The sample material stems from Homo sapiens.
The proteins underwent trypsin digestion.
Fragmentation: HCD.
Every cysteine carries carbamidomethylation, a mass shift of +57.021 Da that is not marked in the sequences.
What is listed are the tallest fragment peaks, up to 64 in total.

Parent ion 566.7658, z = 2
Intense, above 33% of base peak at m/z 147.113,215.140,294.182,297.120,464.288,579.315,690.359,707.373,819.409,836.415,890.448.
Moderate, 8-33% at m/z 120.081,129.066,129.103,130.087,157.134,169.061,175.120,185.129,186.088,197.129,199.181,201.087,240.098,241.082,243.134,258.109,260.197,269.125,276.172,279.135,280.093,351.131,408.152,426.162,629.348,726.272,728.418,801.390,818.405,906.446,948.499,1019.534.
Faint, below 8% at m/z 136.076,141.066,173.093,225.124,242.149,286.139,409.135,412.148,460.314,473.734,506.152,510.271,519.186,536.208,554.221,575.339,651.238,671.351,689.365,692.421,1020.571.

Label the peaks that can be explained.
147.113: y1, 294.182: y2, 464.288: y4, 579.315: y5, 707.373: y6, 836.415: y7, 169.061: b2, 297.120: b3, 426.162: b4, 554.221: b5, 726.272: b7, 129.103: y1-H2O, 130.087: y1-NH3, 276.172: y2-H2O, 689.365: y6-H2O, 818.405: y7-H2O, 473.734: y8-H2O²⁺, 280.093: b3-NH3, 408.152: b4-H2O, 409.135: b4-NH3, 536.208: b5-H2O, 651.238: b6-H2O, 141.066: a2, 269.125: a3, 186.088: GQ internal, 240.098: QE-H2O internal, 258.109: QE internal, 286.139: DGI internal, 120.081: immonium F

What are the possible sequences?
1. (-17.03)-QGQEQDGIFK | 0.99